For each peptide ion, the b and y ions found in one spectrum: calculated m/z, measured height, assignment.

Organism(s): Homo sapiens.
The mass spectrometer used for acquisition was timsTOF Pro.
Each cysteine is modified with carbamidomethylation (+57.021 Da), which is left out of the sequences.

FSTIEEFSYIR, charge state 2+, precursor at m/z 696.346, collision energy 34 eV
235.1077  0.226 "b(2)"
288.2030  0.342 "y(2)"
336.1554  0.537 "b(3)"
449.2395  0.613 "b(4)"
451.2664  0.160 "y(3)"
538.2984  1.000 "y(4)"
578.2820  0.355 "b(5)"
685.3668  0.293 "y(5)"
707.3246  0.362 "b(6)"
814.4094  0.390 "y(6)"
854.3931  0.153 "b(7)"
943.4520  0.749 "y(7)"
1056.5360  0.178 "y(8)"
1104.4884  0.181 "b(9)"
1157.5837  0.157 "y(9)"
1244.6157  0.178 "y(10)"

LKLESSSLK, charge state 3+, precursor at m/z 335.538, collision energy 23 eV
242.1863  0.950 "b(2)"
347.2289  0.942 "y(3)"
355.2704  0.650 "b(3)"
382.2134  0.408 "y(7)^2"
434.2609  1.000 "y(4)"
484.3130  0.400 "b(4)"
521.2930  0.417 "y(5)"
650.3356  0.267 "y(6)"
658.3770  0.075 "b(6)"
745.4091  0.425 "b(7)"

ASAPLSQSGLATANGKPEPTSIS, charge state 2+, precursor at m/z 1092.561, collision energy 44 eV
440.2504  0.843 "b(5)"
504.2664  0.583 "y(5)"
527.2824  0.174 "b(6)"
655.3409  0.209 "b(7)"
730.3618  0.391 "y(7)"
858.4567  1.000 "y(8)"
912.4785  0.391 "b(10)"
983.5156  0.191 "b(11)"
1100.5582  0.348 "y(11)"
1529.7805  0.557 "y(16)"

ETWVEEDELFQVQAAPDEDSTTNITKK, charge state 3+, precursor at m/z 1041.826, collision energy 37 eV
376.2554  0.266 "y(3)"
417.1768  0.249 "b(3)"
446.7585  0.363 "y(8)^2"
489.3395  0.245 "y(4)"
504.2720  0.262 "y(9)^2"
516.2453  1.000 "b(4)"
568.7933  0.625 "y(10)^2"
603.3824  0.371 "y(5)"
645.2878  0.537 "b(5)"
674.8332  0.816 "y(12)^2"
704.4301  0.520 "y(6)"
710.3517  0.795 "y(13)^2"
745.8703  0.402 "y(14)^2"
774.3304  0.236 "b(6)"
805.4778  0.384 "y(7)"
809.8996  0.428 "y(15)^2"
859.4338  0.288 "y(16)^2"
889.3574  0.044 "b(7)"
892.5098  0.489 "y(8)"
923.4631  0.598 "y(17)^2"
996.9973  0.406 "y(18)^2"
1018.4000  0.057 "b(8)"
1053.5393  0.384 "y(19)^2"
1118.0605  0.354 "y(20)^2"
1131.4840  0.170 "b(9)"
1175.5741  0.314 "y(21)^2"
1240.0953  0.397 "y(22)^2"
1251.6063  0.140 "y(11)"
1278.5525  0.092 "b(10)"
1304.6167  0.327 "y(23)^2"
1348.6591  0.227 "y(12)"
1354.1509  0.227 "y(24)^2"
1419.6962  0.231 "y(13)"
1447.1906  0.336 "y(25)^2"
1505.6794  0.114 "b(12)"

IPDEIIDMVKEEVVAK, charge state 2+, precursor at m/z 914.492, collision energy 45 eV
455.2137  1.000 "b(4)"
568.2977  0.933 "b(5)"
674.3719  0.500 "y(6)"
796.4087  0.406 "b(7)"
927.4492  0.338 "b(8)"
1147.6028  0.203 "y(10)"

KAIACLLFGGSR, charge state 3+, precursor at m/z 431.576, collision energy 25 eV
262.1510  0.301 "y(2)"
319.1725  0.455 "y(3)"
376.1939  0.705 "y(4)"
384.2605  0.494 "b(4)"
455.2342  0.404 "y(8)^2"
516.2889  0.269 "b(10)^2"
523.2623  0.449 "y(5)"
544.2912  0.583 "b(5)"
636.3464  1.000 "y(6)"
657.3752  0.500 "b(6)"
749.4304  0.410 "y(7)"
770.4593  0.506 "b(7)"

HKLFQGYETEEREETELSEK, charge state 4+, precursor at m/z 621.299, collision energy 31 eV
266.1612  0.365 "b(2)"
276.1554  0.414 "y(2)"
356.2005  0.457 "b(6)^2"
363.1874  0.375 "y(3)"
379.2452  0.486 "b(3)"
476.2715  0.351 "y(4)"
482.7271  0.284 "y(8)^2"
605.3141  0.351 "y(5)"
617.2986  0.558 "b(10)^2"
625.2990  0.394 "y(10)^2"
689.8203  0.389 "y(11)^2"
706.3618  0.226 "y(6)"
711.3937  0.293 "b(6)"
740.3441  1.000 "y(12)^2"
804.8654  0.250 "y(13)^2"
824.3917  0.173 "b(13)^2"
835.4044  0.053 "y(7)"
886.3970  0.481 "y(14)^2"
914.9078  0.226 "y(15)^2"
1060.5002  0.111 "b(17)^2"

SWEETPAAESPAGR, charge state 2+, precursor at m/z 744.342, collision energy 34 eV
274.1186  0.665 "b(2)"
400.2303  0.303 "y(4)"
403.1612  0.510 "b(3)"
487.2623  0.342 "y(5)"
532.2038  1.000 "b(4)"
616.3049  0.478 "y(6)"
633.2515  0.432 "b(5)"
687.3420  0.658 "y(7)"
758.3792  0.432 "y(8)"
855.4319  0.316 "y(9)"
956.4796  0.613 "y(10)"
1085.5222  0.665 "y(11)"
1214.5648  0.213 "y(12)"